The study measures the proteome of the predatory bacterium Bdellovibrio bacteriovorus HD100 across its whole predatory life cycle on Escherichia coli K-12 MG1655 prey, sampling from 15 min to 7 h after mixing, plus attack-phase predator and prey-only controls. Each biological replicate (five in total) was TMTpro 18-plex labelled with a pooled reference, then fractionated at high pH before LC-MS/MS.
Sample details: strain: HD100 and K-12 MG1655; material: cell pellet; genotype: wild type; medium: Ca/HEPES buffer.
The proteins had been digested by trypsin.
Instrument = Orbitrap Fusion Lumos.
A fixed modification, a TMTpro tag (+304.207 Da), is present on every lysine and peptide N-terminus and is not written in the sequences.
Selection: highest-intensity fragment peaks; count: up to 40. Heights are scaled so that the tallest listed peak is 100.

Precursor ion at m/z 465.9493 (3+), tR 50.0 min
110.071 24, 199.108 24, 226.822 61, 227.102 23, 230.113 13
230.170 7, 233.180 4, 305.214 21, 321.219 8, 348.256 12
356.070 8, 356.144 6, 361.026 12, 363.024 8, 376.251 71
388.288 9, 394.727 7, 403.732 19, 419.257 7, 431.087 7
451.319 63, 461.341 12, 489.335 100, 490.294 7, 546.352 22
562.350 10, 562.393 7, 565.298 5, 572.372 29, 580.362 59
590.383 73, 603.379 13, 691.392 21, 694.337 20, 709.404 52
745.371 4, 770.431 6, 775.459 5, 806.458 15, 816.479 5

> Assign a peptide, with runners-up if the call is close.
ALTPEEK - 99%

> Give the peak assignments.
451.32 → y1
580.36 → y2
709.40 → y3
806.46 → y4
403.73 → y4^2
376.25 → b1
489.34 → b2
590.38 → b3
816.48 → b5
562.35 → y2-18
691.39 → y3-18
394.73 → y4-18^2
572.37 → b3-18
348.26 → a1
461.34 → a2
562.39 → a3
199.11 → int TP
227.10 → int PE
356.14 → int PEE
305.21 → whole tag

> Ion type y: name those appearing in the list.
y1, y2, y3 and y4.

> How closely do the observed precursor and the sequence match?
Using the theoretical m/z of 465.9495, one obtains an error of -0.4 ppm.

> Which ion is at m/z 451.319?
At m/z 451.319 the ion is y1, which denotes the last residue (K), charge 1+.

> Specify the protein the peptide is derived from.
Uncharacterized protein (Bd2738, Q6MJN4), residues 144 to 150.